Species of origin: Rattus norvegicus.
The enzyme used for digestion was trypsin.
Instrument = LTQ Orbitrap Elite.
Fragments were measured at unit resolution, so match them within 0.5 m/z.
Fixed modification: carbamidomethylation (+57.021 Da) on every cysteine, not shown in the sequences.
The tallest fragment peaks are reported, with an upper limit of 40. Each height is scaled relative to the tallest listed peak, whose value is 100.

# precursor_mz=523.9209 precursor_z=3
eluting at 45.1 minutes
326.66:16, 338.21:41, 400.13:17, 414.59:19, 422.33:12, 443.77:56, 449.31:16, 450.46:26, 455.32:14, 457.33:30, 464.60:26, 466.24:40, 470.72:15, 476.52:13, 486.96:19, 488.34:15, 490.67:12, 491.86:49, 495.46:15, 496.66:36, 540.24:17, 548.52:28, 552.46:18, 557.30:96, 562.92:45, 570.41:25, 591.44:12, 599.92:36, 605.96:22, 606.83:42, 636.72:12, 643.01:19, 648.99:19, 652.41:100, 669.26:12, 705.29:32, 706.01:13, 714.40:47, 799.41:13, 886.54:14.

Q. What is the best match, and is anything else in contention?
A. AASQVLNSM[Oxidation]WQYR
How sure: 99%

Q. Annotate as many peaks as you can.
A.
338.21  y2+
443.77  y6++
449.31  y3-NH3+
457.33  b5+
466.24  y3+
548.52  y8-H2O++
557.30  y8++
570.41  b6+
606.83  y9++
652.41  y4+
714.40  y11++
799.41  y5+
886.54  y6+

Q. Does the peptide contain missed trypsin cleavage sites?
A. The peptide contains none.

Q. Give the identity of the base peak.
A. Peak m/z 652.41 -> y4+: the last 4 residues (WQYR), charge 1+.

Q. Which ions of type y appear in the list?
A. y2, y3, y4, y5, y6, y8, y9 and y11.